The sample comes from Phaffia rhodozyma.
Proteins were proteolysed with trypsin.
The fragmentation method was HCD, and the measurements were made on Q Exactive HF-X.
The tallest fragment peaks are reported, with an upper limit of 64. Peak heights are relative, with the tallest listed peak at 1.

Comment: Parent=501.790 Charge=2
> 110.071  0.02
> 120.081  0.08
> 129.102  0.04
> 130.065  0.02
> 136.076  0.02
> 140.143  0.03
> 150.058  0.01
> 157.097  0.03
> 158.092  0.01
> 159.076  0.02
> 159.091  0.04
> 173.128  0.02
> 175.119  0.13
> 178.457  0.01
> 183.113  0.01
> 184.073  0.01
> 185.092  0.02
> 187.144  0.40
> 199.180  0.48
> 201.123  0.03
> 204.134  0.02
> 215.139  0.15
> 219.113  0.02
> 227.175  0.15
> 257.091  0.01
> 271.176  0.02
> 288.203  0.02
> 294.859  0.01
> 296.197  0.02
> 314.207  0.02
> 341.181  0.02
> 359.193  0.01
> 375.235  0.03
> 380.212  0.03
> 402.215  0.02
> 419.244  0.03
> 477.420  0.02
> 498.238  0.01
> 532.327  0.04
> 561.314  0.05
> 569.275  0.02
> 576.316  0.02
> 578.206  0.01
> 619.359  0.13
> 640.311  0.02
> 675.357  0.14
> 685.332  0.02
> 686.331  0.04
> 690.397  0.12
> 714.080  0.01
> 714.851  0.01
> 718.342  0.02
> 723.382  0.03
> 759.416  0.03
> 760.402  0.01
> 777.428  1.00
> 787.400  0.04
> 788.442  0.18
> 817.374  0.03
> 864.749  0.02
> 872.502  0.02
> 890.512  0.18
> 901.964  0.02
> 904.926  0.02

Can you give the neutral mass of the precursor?
Multiplying (m/z − 1.00728) by 2 gives a neutral mass of 1001.565 Da.

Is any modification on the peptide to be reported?
No, none.

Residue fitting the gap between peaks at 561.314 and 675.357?
Gap of 114.043 observed, consistent with residue mass 114.043 for asparagine (N).

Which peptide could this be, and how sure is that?
TLINWTVR
Probability: 99%

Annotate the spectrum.
y1-NH3 158.092 | immonium W 159.091 | y1 175.119 | a2 187.144 | b2 215.139 | y3 375.235 | y4 561.314 | y5 675.357 | y6 788.442

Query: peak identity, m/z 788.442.
Peak m/z 788.442 -> y6: the last 6 residues (INWTVR), charge 1+.

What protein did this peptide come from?
Polynucleotide 5'-hydroxyl-kinase GRC3 (CLP1, A0A0F7SQ85), residues 159 to 166.